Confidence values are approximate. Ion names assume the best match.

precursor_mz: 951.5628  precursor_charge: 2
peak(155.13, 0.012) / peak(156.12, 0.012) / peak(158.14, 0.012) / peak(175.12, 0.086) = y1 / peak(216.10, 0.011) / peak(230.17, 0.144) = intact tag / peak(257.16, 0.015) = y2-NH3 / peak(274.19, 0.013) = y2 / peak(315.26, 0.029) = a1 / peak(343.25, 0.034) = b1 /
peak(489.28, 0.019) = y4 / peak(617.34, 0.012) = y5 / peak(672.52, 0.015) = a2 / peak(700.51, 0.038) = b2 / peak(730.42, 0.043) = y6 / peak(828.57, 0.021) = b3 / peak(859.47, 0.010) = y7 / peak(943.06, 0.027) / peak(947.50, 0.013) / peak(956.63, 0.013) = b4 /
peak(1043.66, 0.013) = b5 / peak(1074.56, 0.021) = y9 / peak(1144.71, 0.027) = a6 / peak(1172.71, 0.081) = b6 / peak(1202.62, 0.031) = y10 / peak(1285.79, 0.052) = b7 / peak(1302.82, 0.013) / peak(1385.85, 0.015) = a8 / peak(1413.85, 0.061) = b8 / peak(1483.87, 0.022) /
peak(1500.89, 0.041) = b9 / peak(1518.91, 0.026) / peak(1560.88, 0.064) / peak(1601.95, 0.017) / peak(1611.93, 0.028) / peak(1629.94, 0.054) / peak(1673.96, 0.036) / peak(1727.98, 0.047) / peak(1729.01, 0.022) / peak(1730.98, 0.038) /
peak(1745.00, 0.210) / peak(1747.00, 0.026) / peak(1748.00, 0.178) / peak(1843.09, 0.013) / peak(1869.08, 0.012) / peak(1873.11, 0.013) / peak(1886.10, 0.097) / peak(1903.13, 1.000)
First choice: [TMT6plex]-LK[TMT6plex]QQSELQSQVR 99%
Modifications: a TMT 6/10/11-plex tag on the N-terminus and a TMT 6/10/11-plex tag on K2
Elemental formula: C76[13C]8H146N22[15N]2O25
Theoretical neutral mass: 1901.1100 Da
Mass error: +0.5 ppm
Backbone bonds with an ion: 11 of 11
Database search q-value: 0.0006
Stretches of unproven order: none

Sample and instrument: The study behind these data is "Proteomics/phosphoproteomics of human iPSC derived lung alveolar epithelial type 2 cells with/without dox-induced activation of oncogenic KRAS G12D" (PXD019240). Taxonomy: Homo sapiens. Conditions of this sample: strain: iPSC line with NKX2-1 GFP and SFTPC tdTomato reporters; material: iPSC-derived alveolar epithelial type 2 cells; genotype: doxycycline-inducible KRAS G12D in AAVS1; extract: whole proteome; tmt mix: doxycycline vs vehicle. Protein digestion was performed with trypsin. Instrument for these spectra: Q Exactive HF-X. The peak lists were processed by MaxQuant, which moves fragments of known charge to their 1+ m/z.